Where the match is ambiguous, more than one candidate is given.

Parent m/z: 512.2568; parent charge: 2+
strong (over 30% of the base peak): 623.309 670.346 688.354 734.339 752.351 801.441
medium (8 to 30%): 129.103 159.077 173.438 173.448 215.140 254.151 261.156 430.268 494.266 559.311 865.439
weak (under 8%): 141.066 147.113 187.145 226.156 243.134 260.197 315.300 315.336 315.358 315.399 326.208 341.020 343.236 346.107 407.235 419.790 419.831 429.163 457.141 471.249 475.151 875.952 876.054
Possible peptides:
- GTIEESM[Oxidation]LK (0.99)
Modified residues: oxidation on M7
Chemical formula: C42H74N10O17S
Calculated mass: 1022.4954 Da
Mass error: +3.5 ppm
Matched intensity: 72%
Bonds covered: 7 of 8
Protein match: SWI/SNF-related matrix-associated actin-dependent regulator of chromatin subfamily A containing DEAD/H box 1 (SMARCAD1, Q9H4L7)
Location: 981-989
Organism: Homo sapiens
Precursor neutral mass: 1022.499 Da
Order not fixed by the main ion series: G1-T2
Fragment matches:
| m/z | ion |
|---|---|
| 752.351 | y6 |
| 688.354 | y6-CH4SO |
| 623.309 | y5 |
| 801.441 | y7-CH4SO |
| 734.339 | y6-H2O |
| 559.311 | y5-CH4SO |
| 494.266 | y4 |
| 865.439 | y7 |
| 430.268 | y4-CH4SO |
| 129.103 | y1-H2O |
| 215.140 | int TI |
| 254.151 | b3-H2O |
| 159.077 | b2 |
| 260.197 | y2 |
| 147.113 | y1 |
| 343.236 | y3-CH4SO |
| 141.066 | b2-H2O |
| 187.145 | int TI-CO |
| 407.235 | y3 |
| 243.134 | int IE |

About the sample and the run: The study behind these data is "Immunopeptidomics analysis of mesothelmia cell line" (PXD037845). Organism of origin: Homo sapiens. No protease was added before measurement. Instrument for these spectra: Orbitrap Fusion.